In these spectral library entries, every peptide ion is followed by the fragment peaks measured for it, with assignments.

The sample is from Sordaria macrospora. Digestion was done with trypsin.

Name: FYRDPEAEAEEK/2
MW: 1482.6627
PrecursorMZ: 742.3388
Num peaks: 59
102.054 153 imm E
120.081 94 imm F
126.438 13
126.459 24
129.102 325 y1-18
130.086 213 y1-17
136.076 81 imm Y
147.113 348 y1
163.179 12
173.093 33 int EA-28
197.266 62
201.087 121 int EA
222.122 14
228.164 14
240.134 165
258.145 472 y2-18
259.092 16 int EE
276.155 453 y2
283.144 95 a2
298.139 18 int PEA
299.062 46
301.815 116
311.136 24 b2
324.154 20
330.130 51 int EAE
359.030 17
369.180 16
387.186 192 y3-18
405.199 115 y3
458.223 16 y4-18
467.241 84 b3
476.235 268 y4
485.251 55
504.724 74 b8(2+)
510.284 60
540.244 61 b9(2+)
572.915 16
582.266 506 b4
587.267 22 y10(2+)
604.766 26 b10(2+)
605.278 93 y5
676.309 123 y6
733.338 96 prec-18(2+)
780.365 32 a6
808.365 267 b6
879.402 240 b7
884.393 35 y8-18
902.413 409 y8
980.446 88 a8
1008.443 632 b8
1017.436 48 y9
1051.490 101 a9
1079.479 386 b9
1156.505 24 y10-17
1180.518 235
1208.524 999 b10
1309.576 203 a11
1337.561 463 b11
1355.555 48
Certainty: almost certain